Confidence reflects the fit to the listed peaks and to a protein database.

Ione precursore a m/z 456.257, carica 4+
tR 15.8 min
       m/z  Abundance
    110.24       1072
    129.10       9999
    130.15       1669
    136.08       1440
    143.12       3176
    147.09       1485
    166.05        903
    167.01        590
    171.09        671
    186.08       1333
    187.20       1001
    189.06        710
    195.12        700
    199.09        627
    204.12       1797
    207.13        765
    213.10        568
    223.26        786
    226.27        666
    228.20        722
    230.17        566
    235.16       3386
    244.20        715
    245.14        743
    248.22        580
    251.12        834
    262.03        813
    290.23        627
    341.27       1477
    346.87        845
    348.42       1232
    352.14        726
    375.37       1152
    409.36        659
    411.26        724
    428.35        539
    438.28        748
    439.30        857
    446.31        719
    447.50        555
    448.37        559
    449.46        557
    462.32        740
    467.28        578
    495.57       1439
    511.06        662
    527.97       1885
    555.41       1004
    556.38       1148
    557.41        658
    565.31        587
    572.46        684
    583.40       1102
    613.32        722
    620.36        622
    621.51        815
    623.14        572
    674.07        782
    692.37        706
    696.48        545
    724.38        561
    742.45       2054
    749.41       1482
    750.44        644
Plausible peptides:
#1 LKPHINVGTIGHVDHGK 0.99
PTMs: none | Elemental formula: C81H132N26O22 | Intensity explained: 42% | Bonds covered: 9 of 16 | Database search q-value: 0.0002 | Neutral mass: 1820.999 Da | Order taken from the database: L1-K2, I5-I10, V13-D14
Identified fragments: 110.24 [imm(H)]; 129.10 [y_1-H2O]; 147.09 [y_1]; 204.12 [y_2]; 341.27 [y_3]; 346.87 [y_6++]; 375.37 [y_7++]; 438.28 [y_4-H2O]; 439.30 [y_4-NH3]; 495.57 [y_14+++]; 527.97 [y_15+++]; 555.41 [y_5]; 674.07 [y_13++]; 692.37 [y_6]; 742.45 [y_14++]; 749.41 [y_7]; 750.44 [y_7 13C]

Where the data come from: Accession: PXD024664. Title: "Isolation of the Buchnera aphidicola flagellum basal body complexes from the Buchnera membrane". The analysed material came from Buchnera aphidicola str. APS (Acyrthosiphon pisum). Conditions of this sample: strain: APS (symbiont of Acyrthosiphon pisum); material: Buchnera cells isolated from pea aphids; host: Acyrthosiphon pisum line LSR1, 4th instar. The digestion used trypsin. Instrument: Orbitrap Fusion. Low-resolution MS/MS; allow 0.5 m/z on fragment masses.